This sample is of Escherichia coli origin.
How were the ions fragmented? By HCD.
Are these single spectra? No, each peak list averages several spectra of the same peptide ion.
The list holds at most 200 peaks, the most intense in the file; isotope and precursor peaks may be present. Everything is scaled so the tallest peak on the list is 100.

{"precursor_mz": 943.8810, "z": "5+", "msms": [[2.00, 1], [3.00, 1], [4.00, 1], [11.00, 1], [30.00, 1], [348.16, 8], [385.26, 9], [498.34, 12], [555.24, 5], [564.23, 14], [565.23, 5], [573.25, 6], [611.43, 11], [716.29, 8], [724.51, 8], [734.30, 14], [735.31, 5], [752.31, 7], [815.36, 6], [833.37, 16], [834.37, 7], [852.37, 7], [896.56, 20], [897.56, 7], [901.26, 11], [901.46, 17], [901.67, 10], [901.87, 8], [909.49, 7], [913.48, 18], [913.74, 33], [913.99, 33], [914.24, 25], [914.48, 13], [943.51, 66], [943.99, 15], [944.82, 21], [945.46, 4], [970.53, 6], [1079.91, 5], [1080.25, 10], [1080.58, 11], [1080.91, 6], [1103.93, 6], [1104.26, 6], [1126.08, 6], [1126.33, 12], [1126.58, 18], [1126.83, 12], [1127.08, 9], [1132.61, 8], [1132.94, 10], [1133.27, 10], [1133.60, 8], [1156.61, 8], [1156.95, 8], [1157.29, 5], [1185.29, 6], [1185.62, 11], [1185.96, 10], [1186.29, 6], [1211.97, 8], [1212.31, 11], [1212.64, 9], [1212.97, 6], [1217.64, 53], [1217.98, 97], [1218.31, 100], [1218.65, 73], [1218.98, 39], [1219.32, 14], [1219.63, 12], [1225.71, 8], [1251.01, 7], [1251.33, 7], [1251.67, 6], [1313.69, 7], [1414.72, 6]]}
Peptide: NVPYSTDSTVPSASASELIDHALQMN(deam)KFEVEKDTIGDIIILPR [tentative]; or N(deam)VPYSTDSTVPSASASELIDHALQMNKFEVEKDTIGDIIILPR [tentative]
Taxon: Escherichia coli
Fragment ions (first sequence): 348.16 (internal-PYS), 385.26 (y3), 498.34 (y4), 564.23 (internal-PYSTD), 565.23 (internal-PYSTD iso1), 611.43 (y5), 724.51 (y6), 896.56 (y8), 897.56 (y8 iso1), 901.26 (y41^5), 901.46 (y41^5 iso1), 901.67 (y41^5 iso2), 901.87 (y41^5 iso3), 970.53 (y25+++), 1103.93 (y29+++), 1104.26 (y29+++ iso1), 1156.61 (y31+++), 1156.95 (y31+++ iso1), 1157.29 (y31+++ iso2), 1225.71 (y11), 1251.01 (y34+++), 1251.33 (y34+++ iso1), 1251.67 (y34+++ iso2), 1313.69 (y36+++), 1414.72 (y39+++)